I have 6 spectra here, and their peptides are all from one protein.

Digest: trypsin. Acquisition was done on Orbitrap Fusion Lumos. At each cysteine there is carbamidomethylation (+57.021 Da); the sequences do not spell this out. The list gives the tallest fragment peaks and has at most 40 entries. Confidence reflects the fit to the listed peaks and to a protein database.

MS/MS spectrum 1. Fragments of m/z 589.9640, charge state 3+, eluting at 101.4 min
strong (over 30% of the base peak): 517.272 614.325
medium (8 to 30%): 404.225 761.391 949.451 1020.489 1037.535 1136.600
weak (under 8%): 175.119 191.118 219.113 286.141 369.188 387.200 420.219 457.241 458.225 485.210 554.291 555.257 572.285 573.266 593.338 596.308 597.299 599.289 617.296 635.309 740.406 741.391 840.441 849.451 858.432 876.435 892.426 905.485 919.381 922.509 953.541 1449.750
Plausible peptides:
* TTTMSIIAGMFPPTSGR (confident, 99%)
Peak labels: 614.325 y6, 517.272 y5, 761.391 y7, 949.451 y9, 1020.489 y10, 597.299 y6-NH3, 858.432 b9-H2O, 175.119 y1, 617.296 b6-H2O, 420.219 y4, 635.309 b6, 596.308 y6-H2O, 892.426 y8, 286.141 b3-H2O, 876.435 b9

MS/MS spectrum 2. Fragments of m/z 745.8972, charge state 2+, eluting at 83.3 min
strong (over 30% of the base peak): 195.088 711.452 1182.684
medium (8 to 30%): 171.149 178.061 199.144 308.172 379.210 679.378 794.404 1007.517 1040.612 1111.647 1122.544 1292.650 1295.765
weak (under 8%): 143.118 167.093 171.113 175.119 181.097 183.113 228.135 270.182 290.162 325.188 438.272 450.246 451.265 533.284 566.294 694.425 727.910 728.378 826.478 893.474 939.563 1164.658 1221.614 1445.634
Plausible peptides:
* VVAVDNVDLDIYR (confident, 99%)
Peak labels: 1122.544 y9, 1292.650 y11, 794.404 y6, 199.144 b2, 1007.517 y8, 679.378 y5, 171.149 a2, 451.265 y3, 175.119 y1, 1221.614 y10, 270.182 b3, 893.474 y7, 566.294 y4
Probably mixed in: GHLAATLDPLNIVR/2 at m/z 745.43, with 195.088 b2, 308.172 b3, 379.210 b4, 450.246 b5, 711.452 y6, 826.478 y7, 939.563 y8, 1040.612 y9, 1111.647 y10, 1182.684 y11, 1295.765 y12

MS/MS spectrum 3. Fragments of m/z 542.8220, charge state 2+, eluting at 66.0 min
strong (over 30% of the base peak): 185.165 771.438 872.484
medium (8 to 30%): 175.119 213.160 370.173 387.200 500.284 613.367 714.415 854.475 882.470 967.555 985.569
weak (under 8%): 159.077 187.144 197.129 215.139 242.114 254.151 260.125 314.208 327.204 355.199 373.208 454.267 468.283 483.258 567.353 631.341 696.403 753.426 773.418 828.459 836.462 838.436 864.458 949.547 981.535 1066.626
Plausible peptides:
* VLTGTILPDR (confident, 99%)
Peak labels: 872.484 y8, 771.438 y7, 185.165 a2, 500.284 y4, 387.200 y3, 613.367 y5, 213.160 b2, 854.475 y8-H2O, 714.415 y6, 175.119 y1, 967.555 y9-H2O, 985.569 y9, 370.173 y3-NH3, 753.426 y7-H2O, 215.139 internal-LT, 260.125 internal-TGT, 187.144 internal-LT-CO, 696.403 y6-H2O, 242.114 internal-TGT-H2O, 454.267 b5-H2O, 314.208 b3, 373.208 internal-LTGT, 483.258 y4-NH3, 159.077 internal-TG, 567.353 b6-H2O, 197.129 internal-LT-H2O

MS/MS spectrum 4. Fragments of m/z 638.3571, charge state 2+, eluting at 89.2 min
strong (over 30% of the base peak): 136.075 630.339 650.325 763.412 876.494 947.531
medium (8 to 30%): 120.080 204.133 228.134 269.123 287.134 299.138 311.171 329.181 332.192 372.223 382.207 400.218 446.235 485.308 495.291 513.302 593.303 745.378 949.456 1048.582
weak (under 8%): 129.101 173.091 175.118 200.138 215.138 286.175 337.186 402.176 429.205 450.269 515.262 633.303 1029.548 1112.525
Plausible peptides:
* GGITALLGFNGAGK (confident, 99%)
Peak labels: 650.325 y7, 763.412 y8, 876.494 y9, 947.531 y10, 1048.582 y11, 382.207 y8^2, 446.235 y5, 332.192 y4, 400.218 b5, 593.303 y6, 329.181 b4, 495.291 b6-H2O, 513.302 b6, 311.171 b4-H2O, 204.133 y2, 372.223 a5, 228.134 b3, 485.308 a6, 120.080 immonium F, 286.175 internal-ITA, 173.091 internal-TA, 129.101 y1-H2O, 215.138 internal-IT, 633.303 y7-NH3, 429.205 y5-NH3, 200.138 a3

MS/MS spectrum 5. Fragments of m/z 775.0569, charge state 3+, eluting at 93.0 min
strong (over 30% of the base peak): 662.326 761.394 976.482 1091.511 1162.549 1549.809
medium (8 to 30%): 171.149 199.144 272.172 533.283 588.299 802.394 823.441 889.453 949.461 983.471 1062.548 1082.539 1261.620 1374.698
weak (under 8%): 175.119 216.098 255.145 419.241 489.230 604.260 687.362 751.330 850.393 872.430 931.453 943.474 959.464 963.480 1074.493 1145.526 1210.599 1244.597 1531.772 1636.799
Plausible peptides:
* VVSSSQVDFIVADSQVENFPR (confident, 99%)
Peak labels: 1162.549 y10, 761.394 y6, 1091.511 y9, 976.482 y8, 662.326 y5, 1261.620 y11, 272.172 y2, 533.283 y4, 802.394 b8, 889.453 y7, 949.461 b9, 171.149 a2, 1062.548 b10, 199.144 b2, 588.299 b6, 1374.698 y12, 255.145 y2-NH3, 1145.526 y10-NH3, 419.241 y3, 216.098 internal-SQ, 1074.493 y9-NH3, 175.119 y1, 1636.799 y14, 931.453 b9-H2O, 872.430 y7-NH3, 1244.597 y11-NH3, 959.464 y8-NH3, 687.362 b7

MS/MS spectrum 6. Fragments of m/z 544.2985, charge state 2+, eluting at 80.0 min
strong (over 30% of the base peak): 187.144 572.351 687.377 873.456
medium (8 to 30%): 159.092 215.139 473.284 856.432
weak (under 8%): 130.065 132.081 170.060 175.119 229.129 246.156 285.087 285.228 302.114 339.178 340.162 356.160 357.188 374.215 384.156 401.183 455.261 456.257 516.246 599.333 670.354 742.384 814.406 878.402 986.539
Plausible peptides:
* TLWDVVQAR (confident, 99%)
Peak labels: 873.456 y7, 687.377 y6, 187.144 a2, 572.351 y5, 159.092 immonium W, 856.432 y7-NH3, 473.284 y4, 215.139 b2, 302.114 internal-WD, 374.215 y3, 175.119 y1, 401.183 internal-WDV, 246.156 y2, 357.188 y3-NH3, 670.354 y6-NH3, 516.246 b4, 456.257 y4-NH3, 986.539 y8, 229.129 y2-NH3

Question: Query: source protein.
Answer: ABC transporter domain-containing protein (g.20062, A0A1B6F927, Cuerna arida).